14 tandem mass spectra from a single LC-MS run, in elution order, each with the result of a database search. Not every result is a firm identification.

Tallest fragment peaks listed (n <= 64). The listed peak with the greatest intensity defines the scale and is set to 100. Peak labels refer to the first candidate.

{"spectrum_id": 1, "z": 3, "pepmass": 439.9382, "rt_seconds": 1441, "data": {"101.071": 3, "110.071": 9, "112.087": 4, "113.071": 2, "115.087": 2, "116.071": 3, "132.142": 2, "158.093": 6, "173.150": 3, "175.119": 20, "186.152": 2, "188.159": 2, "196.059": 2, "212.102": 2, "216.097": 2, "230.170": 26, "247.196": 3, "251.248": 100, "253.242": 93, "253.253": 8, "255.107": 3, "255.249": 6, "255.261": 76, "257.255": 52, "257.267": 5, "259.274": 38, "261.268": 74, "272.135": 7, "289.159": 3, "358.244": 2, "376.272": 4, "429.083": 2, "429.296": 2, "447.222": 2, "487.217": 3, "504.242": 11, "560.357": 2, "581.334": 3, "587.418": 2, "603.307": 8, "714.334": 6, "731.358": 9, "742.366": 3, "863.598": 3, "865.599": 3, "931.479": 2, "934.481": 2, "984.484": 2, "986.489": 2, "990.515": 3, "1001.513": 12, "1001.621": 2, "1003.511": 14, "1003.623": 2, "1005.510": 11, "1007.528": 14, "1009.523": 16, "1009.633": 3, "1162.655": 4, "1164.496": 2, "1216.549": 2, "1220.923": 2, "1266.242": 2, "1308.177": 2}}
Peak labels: Imm-Q 101.071, Imm-R-NH3 112.087, y_1-NH3 158.093, y_1 175.119, tag ion 230.170, y_2-NH3 272.135, y_2 289.159, b_2^2 358.244, y_4 447.222, y_5-NH3 487.217, y_5 504.242, b_1 587.418, y_6 603.307, y_7-NH3 714.334, y_7 731.358
ID: [TMT6plex]-K[TMT6plex]QVGGTNR (confidence 0.85); anything else (confidence 0.15)

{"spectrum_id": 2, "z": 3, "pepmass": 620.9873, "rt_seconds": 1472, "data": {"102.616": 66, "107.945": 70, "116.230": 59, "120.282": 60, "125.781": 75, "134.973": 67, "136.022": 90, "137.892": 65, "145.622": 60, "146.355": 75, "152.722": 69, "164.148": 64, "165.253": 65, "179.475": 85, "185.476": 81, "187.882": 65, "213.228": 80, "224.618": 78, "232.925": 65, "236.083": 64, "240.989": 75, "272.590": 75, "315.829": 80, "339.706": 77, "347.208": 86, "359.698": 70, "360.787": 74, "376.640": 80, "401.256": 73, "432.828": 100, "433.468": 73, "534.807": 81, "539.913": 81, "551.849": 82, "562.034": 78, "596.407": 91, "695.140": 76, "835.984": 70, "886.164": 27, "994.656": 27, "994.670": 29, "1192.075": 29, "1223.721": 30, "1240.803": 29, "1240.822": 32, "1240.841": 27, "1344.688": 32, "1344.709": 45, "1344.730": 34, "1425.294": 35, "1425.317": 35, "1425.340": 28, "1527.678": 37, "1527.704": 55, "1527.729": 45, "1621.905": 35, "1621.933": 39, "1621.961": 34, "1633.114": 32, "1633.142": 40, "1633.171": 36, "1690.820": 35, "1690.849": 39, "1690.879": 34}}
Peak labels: none made
ID: not identified

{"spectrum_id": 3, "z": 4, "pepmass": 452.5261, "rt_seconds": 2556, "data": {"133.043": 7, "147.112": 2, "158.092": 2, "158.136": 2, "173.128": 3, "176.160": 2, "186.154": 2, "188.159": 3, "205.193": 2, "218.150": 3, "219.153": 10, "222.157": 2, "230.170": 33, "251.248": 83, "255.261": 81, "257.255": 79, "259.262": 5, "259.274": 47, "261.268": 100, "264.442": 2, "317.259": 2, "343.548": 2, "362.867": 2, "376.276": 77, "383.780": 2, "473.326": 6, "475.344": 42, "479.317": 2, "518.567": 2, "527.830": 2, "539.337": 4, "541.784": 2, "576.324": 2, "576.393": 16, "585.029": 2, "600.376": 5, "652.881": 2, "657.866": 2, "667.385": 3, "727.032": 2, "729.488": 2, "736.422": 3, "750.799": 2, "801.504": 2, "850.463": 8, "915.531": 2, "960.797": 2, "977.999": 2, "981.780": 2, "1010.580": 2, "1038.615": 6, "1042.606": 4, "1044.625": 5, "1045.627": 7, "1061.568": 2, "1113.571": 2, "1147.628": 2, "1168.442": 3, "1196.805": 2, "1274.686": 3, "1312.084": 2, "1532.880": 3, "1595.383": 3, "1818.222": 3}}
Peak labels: Imm-C(cam) 133.043, tag ion 230.170, y_1 376.276, y_2 475.344, b_4^2 479.317, y_3 576.393, b_7-H2O^2 657.866, y_4 736.422, y_5 850.463
ID: [TMT6plex]-K[TMT6plex]RVDNC[Carbamidomethyl]TVK[TMT6plex] (confidence 0.95)

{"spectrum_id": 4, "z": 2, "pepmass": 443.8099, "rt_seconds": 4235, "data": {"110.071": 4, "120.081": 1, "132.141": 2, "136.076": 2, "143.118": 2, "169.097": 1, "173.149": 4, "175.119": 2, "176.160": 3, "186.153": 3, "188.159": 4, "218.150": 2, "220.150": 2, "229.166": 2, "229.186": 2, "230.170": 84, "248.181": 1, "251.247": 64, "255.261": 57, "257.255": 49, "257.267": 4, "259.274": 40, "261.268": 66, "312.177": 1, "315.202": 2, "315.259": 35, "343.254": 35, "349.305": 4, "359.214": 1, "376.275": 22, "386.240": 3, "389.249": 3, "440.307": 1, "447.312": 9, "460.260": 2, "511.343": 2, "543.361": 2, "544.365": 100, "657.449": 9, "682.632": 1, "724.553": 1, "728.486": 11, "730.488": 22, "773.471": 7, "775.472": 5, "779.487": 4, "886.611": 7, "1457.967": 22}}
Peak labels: none made
ID: no confident match

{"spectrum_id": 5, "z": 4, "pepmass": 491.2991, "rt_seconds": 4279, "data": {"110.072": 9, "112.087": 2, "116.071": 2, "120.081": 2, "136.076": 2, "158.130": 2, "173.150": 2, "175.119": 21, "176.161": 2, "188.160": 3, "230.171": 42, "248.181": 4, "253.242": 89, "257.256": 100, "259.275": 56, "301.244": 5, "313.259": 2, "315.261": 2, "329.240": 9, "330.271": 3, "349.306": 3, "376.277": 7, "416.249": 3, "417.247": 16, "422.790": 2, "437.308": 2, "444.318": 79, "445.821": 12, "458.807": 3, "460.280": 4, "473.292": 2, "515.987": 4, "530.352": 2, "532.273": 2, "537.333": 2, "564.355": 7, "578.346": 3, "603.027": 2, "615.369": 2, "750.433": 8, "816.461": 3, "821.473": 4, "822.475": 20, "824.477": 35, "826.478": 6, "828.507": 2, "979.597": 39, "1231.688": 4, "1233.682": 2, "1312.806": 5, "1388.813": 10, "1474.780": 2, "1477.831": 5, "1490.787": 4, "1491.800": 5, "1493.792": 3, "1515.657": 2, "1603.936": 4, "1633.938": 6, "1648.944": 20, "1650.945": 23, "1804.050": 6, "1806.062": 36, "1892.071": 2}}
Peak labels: Imm-R-NH3 112.087, y_1 175.119, tag ion 230.171, a_1 301.244, b_1 329.240, y_3 417.247, b_2 460.280, b_8^3 515.987, y_4 532.273, b_6^2 537.333, y_10 1633.938
ID: [TMT6plex]-VMNK[TMT6plex]AAK[TMT6plex]DIER (confidence 0.75); anything else (confidence 0.25)

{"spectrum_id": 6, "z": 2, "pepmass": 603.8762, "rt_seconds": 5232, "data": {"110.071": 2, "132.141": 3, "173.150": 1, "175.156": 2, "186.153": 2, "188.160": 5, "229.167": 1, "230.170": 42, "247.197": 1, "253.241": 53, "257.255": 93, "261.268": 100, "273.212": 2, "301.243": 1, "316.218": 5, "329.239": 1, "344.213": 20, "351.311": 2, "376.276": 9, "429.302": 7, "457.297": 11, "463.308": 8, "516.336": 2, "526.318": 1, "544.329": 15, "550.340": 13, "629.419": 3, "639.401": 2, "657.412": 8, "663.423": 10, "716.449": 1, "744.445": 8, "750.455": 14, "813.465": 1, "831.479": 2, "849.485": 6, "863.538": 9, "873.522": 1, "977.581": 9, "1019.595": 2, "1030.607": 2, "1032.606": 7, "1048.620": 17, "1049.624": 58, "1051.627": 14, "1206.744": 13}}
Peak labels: tag ion 230.170, a_1 316.218, b_1 344.213, y_1 376.276, a_2 429.302, b_2 457.297, y_2 463.308, a_3 516.336, b_3-H2O 526.318, b_3 544.329, y_3 550.340, a_4 629.419, b_4-H2O 639.401, b_4 657.412, y_4 663.423, a_5 716.449, b_5 744.445, y_5 750.455, b_6-H2O 813.465, b_6 831.479, y_6 863.538, parent 1206.744
ID: [TMT6plex]-NLSLSSK[TMT6plex] (confidence 0.95)

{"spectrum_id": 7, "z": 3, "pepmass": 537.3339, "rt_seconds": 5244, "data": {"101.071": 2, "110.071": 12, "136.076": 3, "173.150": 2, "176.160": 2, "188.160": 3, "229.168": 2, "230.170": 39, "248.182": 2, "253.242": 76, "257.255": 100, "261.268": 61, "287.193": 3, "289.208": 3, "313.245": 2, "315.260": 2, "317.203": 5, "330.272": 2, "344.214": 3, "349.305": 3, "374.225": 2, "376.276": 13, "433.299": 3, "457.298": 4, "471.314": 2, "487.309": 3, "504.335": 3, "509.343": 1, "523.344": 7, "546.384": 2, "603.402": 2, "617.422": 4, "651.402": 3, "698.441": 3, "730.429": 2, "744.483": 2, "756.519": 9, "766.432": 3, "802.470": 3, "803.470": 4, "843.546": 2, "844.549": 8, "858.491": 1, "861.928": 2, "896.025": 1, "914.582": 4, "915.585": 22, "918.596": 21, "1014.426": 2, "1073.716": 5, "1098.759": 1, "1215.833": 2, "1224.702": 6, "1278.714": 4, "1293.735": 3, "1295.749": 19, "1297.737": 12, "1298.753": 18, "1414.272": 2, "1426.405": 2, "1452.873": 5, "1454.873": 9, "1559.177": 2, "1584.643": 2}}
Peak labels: Imm-Q 101.071, tag ion 230.170, b_1 287.193, b_2 374.225, y_1 376.276, b_3 487.309, y_2 523.344, y_3 651.402, y_4 766.432
ID: [TMT6plex]-GSLK[TMT6plex]DQFK[TMT6plex] (confidence 0.90)

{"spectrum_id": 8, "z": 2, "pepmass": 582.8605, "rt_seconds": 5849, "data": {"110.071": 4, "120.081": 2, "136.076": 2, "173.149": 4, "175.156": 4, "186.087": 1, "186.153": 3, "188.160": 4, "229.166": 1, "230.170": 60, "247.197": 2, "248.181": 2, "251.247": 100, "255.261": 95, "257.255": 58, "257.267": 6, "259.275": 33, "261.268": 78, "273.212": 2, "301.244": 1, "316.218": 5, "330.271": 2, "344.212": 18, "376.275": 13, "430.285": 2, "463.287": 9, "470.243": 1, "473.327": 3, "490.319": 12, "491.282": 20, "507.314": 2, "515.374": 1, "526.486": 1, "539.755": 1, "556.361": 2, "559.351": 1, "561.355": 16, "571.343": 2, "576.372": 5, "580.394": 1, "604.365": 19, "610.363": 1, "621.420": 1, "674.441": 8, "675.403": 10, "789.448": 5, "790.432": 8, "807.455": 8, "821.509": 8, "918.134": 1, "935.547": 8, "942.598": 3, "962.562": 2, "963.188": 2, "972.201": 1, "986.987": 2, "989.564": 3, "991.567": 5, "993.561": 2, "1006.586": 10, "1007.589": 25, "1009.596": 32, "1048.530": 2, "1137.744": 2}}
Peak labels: none made
ID: no peptide assigned

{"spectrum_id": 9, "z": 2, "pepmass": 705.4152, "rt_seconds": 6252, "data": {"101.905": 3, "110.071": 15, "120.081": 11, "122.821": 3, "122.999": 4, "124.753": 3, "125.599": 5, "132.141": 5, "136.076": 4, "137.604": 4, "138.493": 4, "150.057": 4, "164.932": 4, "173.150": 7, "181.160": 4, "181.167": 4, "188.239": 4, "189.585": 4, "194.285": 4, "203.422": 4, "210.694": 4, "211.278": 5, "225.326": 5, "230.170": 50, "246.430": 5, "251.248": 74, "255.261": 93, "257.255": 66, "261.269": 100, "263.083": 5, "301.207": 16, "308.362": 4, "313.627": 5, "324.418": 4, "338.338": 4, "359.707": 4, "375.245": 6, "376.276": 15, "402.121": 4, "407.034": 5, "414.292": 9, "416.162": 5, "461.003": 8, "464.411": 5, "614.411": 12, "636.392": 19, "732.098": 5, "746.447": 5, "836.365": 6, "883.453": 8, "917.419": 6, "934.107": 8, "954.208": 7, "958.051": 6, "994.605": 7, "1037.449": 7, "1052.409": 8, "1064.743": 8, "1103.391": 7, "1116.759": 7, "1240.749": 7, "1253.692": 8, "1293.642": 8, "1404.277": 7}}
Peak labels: Imm-Y 136.076, tag ion 230.170, b_1 301.207, y_1 376.276, b_2 414.292, b_4 614.411, y_3 636.392, y_5 883.453
ID: [TMT6plex]-AIISC[Carbamidomethyl]PYK[TMT6plex] (confidence 0.75); anything else (confidence 0.25)

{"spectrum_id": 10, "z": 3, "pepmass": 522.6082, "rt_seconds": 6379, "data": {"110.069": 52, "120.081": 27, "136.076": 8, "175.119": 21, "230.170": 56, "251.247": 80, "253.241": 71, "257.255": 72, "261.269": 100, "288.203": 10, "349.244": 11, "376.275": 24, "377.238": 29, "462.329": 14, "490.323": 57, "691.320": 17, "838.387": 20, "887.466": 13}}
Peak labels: Imm-H 110.069, Imm-F 120.081, y_1 175.119, tag ion 230.170, y_2 288.203, a_1 349.244, b_1 377.238, a_2 462.329, b_2 490.323, y_5 691.320, y_6 838.387
ID: [TMT6plex]-FIHTFC[Carbamidomethyl]NEIR (confidence 0.95)

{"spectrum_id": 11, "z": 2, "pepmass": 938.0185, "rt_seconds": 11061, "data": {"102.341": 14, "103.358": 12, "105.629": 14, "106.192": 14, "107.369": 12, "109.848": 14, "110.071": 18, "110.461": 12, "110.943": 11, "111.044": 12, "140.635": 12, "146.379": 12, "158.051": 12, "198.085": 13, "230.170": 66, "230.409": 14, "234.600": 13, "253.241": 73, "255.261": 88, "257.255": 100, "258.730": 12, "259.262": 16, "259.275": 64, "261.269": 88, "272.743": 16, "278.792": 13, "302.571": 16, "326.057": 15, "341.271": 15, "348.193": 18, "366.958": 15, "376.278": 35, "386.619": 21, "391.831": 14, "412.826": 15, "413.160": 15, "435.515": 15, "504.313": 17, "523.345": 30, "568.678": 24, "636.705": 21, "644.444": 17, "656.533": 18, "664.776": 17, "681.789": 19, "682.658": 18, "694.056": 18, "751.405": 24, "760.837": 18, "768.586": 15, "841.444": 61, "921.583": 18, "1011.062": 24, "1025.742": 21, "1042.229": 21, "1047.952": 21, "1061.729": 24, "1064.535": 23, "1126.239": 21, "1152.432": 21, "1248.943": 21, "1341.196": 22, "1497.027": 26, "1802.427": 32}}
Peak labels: none made
ID: unknown

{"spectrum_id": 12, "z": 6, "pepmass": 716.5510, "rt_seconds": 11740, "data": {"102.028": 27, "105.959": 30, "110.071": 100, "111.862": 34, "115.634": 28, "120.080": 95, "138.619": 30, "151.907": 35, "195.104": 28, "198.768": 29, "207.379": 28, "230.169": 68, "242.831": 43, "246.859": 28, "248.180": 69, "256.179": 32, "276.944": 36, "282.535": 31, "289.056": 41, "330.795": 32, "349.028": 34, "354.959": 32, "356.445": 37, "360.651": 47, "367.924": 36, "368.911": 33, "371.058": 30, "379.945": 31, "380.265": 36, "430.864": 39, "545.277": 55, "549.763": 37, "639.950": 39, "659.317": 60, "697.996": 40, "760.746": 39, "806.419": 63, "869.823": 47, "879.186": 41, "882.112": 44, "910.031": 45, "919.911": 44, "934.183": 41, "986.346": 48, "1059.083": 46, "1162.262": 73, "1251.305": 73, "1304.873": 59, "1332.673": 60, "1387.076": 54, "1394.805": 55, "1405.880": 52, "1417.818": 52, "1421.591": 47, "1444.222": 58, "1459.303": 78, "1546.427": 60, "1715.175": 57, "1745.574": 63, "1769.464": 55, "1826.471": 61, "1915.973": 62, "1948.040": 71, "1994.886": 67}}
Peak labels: none made
ID: no reliable match

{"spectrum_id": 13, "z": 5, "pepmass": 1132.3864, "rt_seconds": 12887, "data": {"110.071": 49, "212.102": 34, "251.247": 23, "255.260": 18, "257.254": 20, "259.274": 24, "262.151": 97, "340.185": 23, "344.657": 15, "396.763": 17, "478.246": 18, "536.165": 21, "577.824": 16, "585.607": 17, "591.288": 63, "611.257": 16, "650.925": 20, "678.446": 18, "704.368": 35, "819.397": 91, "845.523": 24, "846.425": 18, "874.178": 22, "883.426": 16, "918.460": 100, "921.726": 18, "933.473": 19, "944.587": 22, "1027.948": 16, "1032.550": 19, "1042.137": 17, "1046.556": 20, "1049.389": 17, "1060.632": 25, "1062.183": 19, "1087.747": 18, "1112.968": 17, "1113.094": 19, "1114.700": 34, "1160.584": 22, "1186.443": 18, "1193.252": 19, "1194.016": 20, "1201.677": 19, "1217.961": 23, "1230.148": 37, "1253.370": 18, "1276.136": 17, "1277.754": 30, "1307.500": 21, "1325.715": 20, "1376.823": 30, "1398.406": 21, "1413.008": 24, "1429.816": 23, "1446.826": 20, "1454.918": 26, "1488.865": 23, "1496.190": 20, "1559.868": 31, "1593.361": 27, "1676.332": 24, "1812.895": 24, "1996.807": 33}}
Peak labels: none made
ID: no confident match

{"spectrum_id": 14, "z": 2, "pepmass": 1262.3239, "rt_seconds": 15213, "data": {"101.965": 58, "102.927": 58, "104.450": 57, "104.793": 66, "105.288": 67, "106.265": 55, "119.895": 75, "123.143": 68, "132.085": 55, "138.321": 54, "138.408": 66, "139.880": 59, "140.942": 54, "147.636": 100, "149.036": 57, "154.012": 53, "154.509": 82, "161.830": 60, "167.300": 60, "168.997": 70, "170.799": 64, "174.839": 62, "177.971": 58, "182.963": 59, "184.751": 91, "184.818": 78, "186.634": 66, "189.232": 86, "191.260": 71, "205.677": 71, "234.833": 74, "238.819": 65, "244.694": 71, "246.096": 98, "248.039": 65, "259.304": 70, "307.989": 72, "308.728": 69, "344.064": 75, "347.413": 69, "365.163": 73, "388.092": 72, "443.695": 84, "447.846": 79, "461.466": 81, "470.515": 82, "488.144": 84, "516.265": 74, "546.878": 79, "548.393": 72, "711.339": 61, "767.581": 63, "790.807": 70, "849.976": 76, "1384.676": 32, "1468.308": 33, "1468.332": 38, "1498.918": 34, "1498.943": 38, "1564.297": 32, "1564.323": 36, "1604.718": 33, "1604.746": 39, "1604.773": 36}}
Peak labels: none made
ID: unknown

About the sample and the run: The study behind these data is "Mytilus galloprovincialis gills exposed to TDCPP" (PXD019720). Biological source: Mytilus galloprovincialis. Gill proteins extracted in urea/thiourea/CHAPS, pooled (4 gills), acetone-precipitated, reduced, alkylated, trypsin-digested, TMT6plex-labelled, high-pH reversed-phase fractionated (8 fractions); nanoLC-MS/MS on an LTQ Orbitrap Elite. Experimental condition: run type: fraction series; material: gills; mixed conditions: control, solvent control (acetone) and TDCPP 10 µg/L at 7 and 28 days; extract: high pH reversed-phase peptide fraction; fraction: fraction 7. Proteins were digested with trypsin. Instrument for these spectra: LTQ Orbitrap Elite.